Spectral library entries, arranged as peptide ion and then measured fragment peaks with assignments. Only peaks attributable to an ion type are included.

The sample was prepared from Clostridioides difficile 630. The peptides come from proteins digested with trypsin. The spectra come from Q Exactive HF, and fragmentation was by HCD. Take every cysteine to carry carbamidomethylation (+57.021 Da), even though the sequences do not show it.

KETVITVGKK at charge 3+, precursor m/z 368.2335
129.102	100	y1-H2O
130.087	17	y1-NH3
147.113	25	y1
240.135	11	b2-H2O
241.118	5	b2-NH3
258.145	29	b2
266.676	5	y5(2+)
275.208	8	y2
285.192	4	internal VGK
314.216	4	y6-H2O(2+)
332.230	45	y3
342.166	5	b3-NH3
359.199	13	b3
371.229	3	internal ITVG
430.266	7	a4
431.299	31	y4
440.252	11	b4-H2O
441.239	7	b4-NH3
458.261	38	b4
532.347	46	y5
543.349	6	a5
571.351	9	b5
645.427	6	y6
654.384	4	b6-H2O
ID confidence: high

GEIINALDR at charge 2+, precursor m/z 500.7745
102.055	6	immonium E
158.092	6	y1-NH3
159.076	25	a2
175.119	37	y1
186.087	5	internal NA
187.072	39	b2
199.181	24	internal II-CO
227.175	7	internal II
228.135	5	internal IN
272.162	3	a3
273.119	5	y2-NH3
290.146	6	y2
299.172	8	internal INA
300.155	24	b3
386.202	4	y3-NH3
403.232	11	y3
474.268	22	y4
571.284	16	y5-NH3
588.310	100	y5
684.372	4	y6-NH3
701.395	84	y6
814.481	29	y7
ID confidence: high